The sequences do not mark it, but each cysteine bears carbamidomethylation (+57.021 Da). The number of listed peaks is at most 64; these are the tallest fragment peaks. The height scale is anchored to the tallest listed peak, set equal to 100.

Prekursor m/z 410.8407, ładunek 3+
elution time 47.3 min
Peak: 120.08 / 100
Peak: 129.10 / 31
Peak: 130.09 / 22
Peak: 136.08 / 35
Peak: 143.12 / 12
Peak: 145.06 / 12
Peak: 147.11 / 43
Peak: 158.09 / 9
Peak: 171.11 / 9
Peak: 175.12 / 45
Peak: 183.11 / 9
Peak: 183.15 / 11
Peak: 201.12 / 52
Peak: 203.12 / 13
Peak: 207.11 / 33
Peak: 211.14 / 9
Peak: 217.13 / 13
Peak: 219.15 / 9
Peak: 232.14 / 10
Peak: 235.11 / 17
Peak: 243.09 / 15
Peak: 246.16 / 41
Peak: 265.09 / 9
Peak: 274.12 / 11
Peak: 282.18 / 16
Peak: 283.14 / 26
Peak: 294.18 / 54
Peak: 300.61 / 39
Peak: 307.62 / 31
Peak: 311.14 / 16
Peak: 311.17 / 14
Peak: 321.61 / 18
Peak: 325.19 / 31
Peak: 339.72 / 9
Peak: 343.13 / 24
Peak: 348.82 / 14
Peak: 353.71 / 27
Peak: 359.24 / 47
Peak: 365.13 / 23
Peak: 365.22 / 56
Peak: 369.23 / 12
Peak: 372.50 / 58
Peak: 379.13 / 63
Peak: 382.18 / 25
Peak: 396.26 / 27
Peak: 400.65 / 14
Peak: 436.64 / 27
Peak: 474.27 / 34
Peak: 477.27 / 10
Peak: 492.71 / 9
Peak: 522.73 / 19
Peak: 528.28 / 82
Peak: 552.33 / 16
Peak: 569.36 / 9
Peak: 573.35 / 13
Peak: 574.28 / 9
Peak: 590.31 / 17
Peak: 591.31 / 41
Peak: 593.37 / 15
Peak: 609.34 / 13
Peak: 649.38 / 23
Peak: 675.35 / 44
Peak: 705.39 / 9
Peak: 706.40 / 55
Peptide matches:
1. DAGFQAEDIAR with a calcium ion in place of two protons (+37.947 Da) (unlocalised) 0.75
Fragment matches: imm(F) at 120.08, y1-NH3 at 158.09, y1 at 175.12, y2 at 246.16, y9³⁺ at 348.82, y3 at 359.24, y10³⁺ at 372.50, y4 at 474.27, y9²⁺ at 522.73

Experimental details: Sample: Moorella thermoacetica ATCC 39073. Sample conditions: strain: ATCC 39073. Protein cleavage by trypsin. Measured on Orbitrap Fusion Lumos (HCD).